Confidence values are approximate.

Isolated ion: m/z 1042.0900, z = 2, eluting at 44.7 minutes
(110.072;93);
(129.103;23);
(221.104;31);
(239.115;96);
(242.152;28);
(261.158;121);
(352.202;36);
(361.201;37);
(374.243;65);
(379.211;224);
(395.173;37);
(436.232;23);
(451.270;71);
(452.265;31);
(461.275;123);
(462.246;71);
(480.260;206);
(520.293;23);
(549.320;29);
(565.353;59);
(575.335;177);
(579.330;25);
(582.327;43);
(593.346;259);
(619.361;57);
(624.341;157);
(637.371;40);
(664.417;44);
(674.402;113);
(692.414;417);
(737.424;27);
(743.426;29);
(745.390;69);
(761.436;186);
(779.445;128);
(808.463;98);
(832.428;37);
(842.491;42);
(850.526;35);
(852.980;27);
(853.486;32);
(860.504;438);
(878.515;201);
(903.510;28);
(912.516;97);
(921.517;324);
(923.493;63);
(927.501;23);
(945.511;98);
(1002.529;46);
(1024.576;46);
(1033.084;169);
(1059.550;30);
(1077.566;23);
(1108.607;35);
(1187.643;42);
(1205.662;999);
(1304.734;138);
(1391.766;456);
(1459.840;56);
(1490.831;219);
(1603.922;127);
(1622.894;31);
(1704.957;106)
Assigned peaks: 261.158 -> y3+ | 374.243 -> y4+ | 461.275 -> y5+ | 624.341 -> y6+ | 737.424 -> y7+ | 808.463 -> y8+ | 923.493 -> y9+ | 1108.607 -> y11+ | 1205.662 -> y12+ | 1304.734 -> y13+ | 1391.766 -> y14+ | 1490.831 -> y15+ | 1603.922 -> y16+ | 1704.957 -> y17+ | 852.980 -> y17++ | 921.517 -> y18++ | 242.152 -> b2+ | 379.211 -> b3+ | 480.260 -> b4+ | 593.346 -> b5+ | 692.414 -> b6+ | 779.445 -> b7+ | 878.515 -> b8+ | 1459.840 -> b14+ | 1622.894 -> b15+ | 129.103 -> y1-H2O+ | 1187.643 -> y12-H2O+ | 912.516 -> y18-H2O++ | 361.201 -> b3-H2O+ | 462.246 -> b4-H2O+ | 575.335 -> b5-H2O+ | 674.402 -> b6-H2O+ | 761.436 -> b7-H2O+ | 860.504 -> b8-H2O+ | 452.265 -> a4+ | 565.353 -> a5+ | 664.417 -> a6+ | 850.526 -> a8+ | 1033.084 -> prec-H2O++ | 221.104 -> HT-H2O internal | 239.115 -> HT internal | 352.202 -> HTL internal | 451.270 -> HTLV internal | 582.327 -> PGKDAI internal | 110.072 -> imm(H) | 853.486 -> y17++ M+1
Proposed peptide: LQHTLVSVPGKDAIYSLGGK
Conf.: confident
Runners-up: none
Molecular formula: C94H155N25O28
Calculated monoisotopic mass: 2082.1473 Da
Protein's organism: Homo sapiens
Neutral mass: 2082.165 Da
Order not shown by the fragments: L1-Q2, G10-K11, G18-K20

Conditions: Material from Homo sapiens was analysed. Proteins were cut into peptides with trypsin. The technique used to fragment the peptides was HCD.